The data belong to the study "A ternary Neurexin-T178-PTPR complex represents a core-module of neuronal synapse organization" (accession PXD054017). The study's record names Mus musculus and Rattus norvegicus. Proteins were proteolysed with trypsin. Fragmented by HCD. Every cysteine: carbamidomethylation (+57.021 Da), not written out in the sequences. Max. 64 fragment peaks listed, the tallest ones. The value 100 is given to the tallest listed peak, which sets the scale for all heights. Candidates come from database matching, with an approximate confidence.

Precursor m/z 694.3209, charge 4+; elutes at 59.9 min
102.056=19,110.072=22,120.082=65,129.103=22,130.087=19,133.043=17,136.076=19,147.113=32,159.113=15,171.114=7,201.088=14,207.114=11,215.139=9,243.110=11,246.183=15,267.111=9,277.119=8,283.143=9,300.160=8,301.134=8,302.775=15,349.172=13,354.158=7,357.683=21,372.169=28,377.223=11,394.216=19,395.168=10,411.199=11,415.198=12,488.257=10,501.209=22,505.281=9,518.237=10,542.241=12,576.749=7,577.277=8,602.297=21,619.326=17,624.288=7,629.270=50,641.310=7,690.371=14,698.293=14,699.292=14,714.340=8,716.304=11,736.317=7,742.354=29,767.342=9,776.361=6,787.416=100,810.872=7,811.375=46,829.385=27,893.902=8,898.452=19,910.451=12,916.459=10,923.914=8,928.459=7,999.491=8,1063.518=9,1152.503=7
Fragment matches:
m/z 147.113: y1 +K
m/z 246.183: y2 +V
m/z 377.223: y3 +M
m/z 505.281: y4 +Q
m/z 619.326: y5 +N
m/z 690.371: y6 +A
m/z 787.416: y7 +P
m/z 394.216: y7++
m/z 916.459: y8 +E
m/z 1063.518: y9 +F
m/z 923.914: y16++
m/z 372.169: b3 +AYH
m/z 501.209: b4 +E
m/z 629.270: b5 +Q
m/z 742.354: b6 +L
m/z 829.385: b7 +S
m/z 415.198: b7++
m/z 928.459: b8 +V
m/z 999.491: b9 +A
m/z 1152.503: b10 +E(+23.96)
m/z 576.749: b10++
m/z 776.361: b14++
m/z 129.103: y1-H2O
m/z 130.087: y1-NH3
m/z 488.257: y4-NH3
m/z 602.297: y5-NH3
m/z 898.452: y8-H2O
m/z 354.158: b3-H2O
m/z 811.375: b7-H2O
m/z 910.451: b8-H2O
m/z 624.288: b11-H2O++
m/z 767.342: b14-H2O++
m/z 207.114: a2
m/z 171.114: VA internal
m/z 215.139: IT internal
m/z 243.110: NQ internal
m/z 267.111: HE internal
m/z 277.119: FE internal
m/z 283.143: PAN internal
m/z 395.168: HEQ internal
m/z 411.199: PANQ internal
m/z 542.241: PANQM internal
m/z 641.310: PANQMV internal
m/z 102.056: imm E
m/z 110.072: imm H
m/z 120.082: imm F
m/z 133.043: imm C(cam)
m/z 136.076: imm Y
Top hit: AYHEQLSVAEITNACFEPANQMVK with an aluminium ion in place of three protons (+23.958 Da) (unlocalised), probability 90%